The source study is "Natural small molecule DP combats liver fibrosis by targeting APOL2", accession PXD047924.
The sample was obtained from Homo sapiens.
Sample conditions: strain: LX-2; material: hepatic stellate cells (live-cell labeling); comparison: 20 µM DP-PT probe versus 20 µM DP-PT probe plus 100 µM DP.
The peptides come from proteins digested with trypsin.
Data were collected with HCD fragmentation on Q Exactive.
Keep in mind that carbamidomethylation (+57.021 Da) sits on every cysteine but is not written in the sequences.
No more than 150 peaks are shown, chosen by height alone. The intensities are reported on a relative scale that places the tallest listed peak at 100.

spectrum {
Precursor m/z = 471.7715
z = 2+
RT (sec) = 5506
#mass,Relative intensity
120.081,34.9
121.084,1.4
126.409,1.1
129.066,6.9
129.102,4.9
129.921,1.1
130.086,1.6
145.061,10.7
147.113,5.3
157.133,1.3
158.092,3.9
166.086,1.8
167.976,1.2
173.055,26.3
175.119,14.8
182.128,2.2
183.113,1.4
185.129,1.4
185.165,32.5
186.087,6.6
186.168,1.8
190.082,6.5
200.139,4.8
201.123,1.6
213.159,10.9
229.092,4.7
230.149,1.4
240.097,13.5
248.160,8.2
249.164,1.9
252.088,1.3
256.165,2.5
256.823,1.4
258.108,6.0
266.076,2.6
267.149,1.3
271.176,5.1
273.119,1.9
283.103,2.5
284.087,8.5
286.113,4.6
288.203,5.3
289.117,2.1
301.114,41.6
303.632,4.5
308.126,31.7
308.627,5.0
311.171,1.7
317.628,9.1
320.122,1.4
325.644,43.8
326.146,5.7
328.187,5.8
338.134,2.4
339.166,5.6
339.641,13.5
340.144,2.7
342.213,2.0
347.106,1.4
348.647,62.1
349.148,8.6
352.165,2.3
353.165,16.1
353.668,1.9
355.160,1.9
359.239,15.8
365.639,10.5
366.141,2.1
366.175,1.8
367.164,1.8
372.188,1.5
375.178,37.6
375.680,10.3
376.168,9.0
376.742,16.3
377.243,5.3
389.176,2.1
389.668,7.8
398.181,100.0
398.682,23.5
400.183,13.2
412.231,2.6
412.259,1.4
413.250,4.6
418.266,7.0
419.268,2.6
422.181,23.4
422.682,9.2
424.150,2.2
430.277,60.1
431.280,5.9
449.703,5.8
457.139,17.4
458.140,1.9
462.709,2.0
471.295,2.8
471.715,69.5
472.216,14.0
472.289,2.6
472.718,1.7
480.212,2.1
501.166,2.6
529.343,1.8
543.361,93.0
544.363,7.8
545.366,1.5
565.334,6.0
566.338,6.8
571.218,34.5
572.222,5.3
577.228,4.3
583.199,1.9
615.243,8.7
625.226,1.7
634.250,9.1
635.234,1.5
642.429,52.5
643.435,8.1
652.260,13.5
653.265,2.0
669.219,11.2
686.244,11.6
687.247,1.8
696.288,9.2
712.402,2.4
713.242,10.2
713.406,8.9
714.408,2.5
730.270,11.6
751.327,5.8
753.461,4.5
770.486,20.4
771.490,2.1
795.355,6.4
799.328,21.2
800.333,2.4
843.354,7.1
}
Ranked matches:
  [Carbamyl]-EQVIAALR	strong
Precursor error: -1.0 ppm
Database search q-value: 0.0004
Source protein: UV excision repair protein RAD23 homolog B (RAD23B, P54727)
Protein's organism: Homo sapiens
Precursor neutral mass: 941.528 Da
Assigned peaks:
a1	145.061
y1-NH3	158.092
b1	173.055
y1	175.119
int. IAA	256.165
y2-NH3	271.176
a2	273.119
b2-H2O	283.103
b2-NH3	284.087
y2	288.203
b2	301.114
y3-NH3	342.213
y3	359.239
a3	372.188
b3	400.183
y4-NH3	413.250
y4	430.277
y4 13C	431.280
y5	543.361
y5 13C	544.363
y5 13C2	545.366
y6	642.429
y6 13C	643.435
y7-NH3	753.461
y7	770.486
y7 13C	771.490